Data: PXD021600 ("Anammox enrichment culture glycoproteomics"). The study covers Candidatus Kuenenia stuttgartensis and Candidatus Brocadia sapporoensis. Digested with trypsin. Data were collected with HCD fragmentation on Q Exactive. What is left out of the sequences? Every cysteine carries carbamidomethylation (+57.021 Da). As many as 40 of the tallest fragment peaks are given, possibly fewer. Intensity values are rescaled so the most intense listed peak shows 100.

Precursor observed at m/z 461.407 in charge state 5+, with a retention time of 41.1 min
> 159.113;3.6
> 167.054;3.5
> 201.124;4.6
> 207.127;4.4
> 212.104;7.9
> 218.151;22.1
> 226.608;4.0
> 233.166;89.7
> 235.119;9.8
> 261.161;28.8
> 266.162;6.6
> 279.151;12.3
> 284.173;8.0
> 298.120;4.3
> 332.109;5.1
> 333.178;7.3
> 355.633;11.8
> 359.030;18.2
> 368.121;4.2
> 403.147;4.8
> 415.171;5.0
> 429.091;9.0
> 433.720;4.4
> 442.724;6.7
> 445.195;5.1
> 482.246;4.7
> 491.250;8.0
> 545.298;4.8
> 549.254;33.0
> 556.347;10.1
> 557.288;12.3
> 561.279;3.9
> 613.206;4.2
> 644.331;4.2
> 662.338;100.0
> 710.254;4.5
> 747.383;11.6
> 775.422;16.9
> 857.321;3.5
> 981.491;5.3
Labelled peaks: [(266.162, "y2-H2O+"), (284.173, "y2+"), (433.720, "y7-H2O++"), (442.724, "y7++"), (482.246, "y8-H2O++"), (491.250, "y8++"), (561.279, "y4+"), (747.383, "y6+"), (981.491, "y8+")]
Candidate sequences: {"YPNMHDDFSTNPHSVNYHK": "90%"}
Modifications: none
Chemical formula: C101H139N29O32S
Theoretical neutral mass: 2301.9862 Da
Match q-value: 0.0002
Measured neutral mass: 2301.999 Da